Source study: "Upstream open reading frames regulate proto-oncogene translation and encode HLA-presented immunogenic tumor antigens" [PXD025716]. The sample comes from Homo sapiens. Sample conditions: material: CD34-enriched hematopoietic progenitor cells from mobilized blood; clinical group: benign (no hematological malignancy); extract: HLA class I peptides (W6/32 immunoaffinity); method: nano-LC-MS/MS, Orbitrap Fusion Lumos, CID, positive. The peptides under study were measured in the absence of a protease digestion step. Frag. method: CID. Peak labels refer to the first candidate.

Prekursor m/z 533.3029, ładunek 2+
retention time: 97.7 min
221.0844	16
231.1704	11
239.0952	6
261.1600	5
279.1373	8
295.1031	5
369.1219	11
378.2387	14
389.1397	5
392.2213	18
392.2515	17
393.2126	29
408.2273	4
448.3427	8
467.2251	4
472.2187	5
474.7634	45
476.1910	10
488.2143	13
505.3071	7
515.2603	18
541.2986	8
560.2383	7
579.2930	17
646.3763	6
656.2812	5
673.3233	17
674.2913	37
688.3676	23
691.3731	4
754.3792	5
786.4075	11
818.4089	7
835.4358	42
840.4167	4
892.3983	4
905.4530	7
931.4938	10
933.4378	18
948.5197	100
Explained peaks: 231.1704 [y2] | 378.2387 [y3] | 754.3792 [y6] | 541.2986 [b5] | 688.3676 [b6] | 835.4358 [b7] | 948.5197 [b8] | 818.4089 [b7-NH3] | 931.4938 [b8-NH3] | 408.2273 [int. FFL]
Proposed peptide: VLVNDFFLV
Estimated confidence: 99%
Could also be: n/a
PTMs: none; Formula: C53H80N10O13; Monoisotopic mass: 1064.5906 Da; Precursor mass error: +0.6 ppm; Share of listed intensity explained: 38%; Bonds covered: 5 of 8; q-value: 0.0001; Organism: Homo sapiens; Residues whose order the peaks leave open: V1-V3, N4-D5
Probably co-isolated: ALMDEILM(+15.99)L (2+), giving 279.1373 [y2] | 392.2213 [y3] | 505.3071 [y4] | 560.2383 [b5] | 673.3233 [b6] | 786.4075 [b7] | 933.4378 [b8]